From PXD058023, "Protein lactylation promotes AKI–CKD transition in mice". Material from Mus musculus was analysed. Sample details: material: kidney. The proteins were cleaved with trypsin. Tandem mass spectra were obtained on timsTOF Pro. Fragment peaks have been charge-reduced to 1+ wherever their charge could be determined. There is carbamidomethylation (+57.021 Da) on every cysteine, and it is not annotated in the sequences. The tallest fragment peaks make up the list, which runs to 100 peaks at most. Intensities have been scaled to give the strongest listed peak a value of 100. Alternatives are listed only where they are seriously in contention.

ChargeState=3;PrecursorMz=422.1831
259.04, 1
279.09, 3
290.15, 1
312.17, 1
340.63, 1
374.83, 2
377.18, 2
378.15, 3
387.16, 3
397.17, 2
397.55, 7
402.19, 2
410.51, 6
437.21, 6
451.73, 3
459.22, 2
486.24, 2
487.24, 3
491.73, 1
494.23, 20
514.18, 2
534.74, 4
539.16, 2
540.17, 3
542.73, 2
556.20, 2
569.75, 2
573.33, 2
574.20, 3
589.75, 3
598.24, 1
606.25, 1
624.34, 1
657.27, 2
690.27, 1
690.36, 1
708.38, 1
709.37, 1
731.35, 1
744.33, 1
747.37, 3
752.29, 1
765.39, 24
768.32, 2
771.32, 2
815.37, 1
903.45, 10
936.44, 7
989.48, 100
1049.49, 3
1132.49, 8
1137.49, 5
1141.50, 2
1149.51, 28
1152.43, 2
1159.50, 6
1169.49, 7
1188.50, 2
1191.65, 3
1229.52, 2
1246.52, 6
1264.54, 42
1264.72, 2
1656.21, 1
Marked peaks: 290.15 (y2 +DR), 437.21 (y3 +F), 494.23 (y4 +G), 765.39 (y6 +GK(+86.04)), 451.73 (y7++ +H), 989.48 (y8 +S), 1149.51 (y9 +C), 279.09 (b5++), 771.32 (b6 +K(+86.04)), 690.36 (y5-H2O), 747.37 (y6-H2O), 486.24 (y8-H2O++), 1132.49 (y9-NH3), 539.16 (b5-H2O), 1264.54 (prec)
Proposed peptide: DCSHGK(+86.04)GFDR - fairly high, 90%
Modified residues: hydroxyisobutyrylation on K6
Molecular formula: C51H77N17O19S
Share of listed intensity explained: 65%
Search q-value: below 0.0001
From protein: Peroxisomal carnitine O-octanoyltransferase (Crot, Q9DC50)
Order not shown by the fragments: D9-R10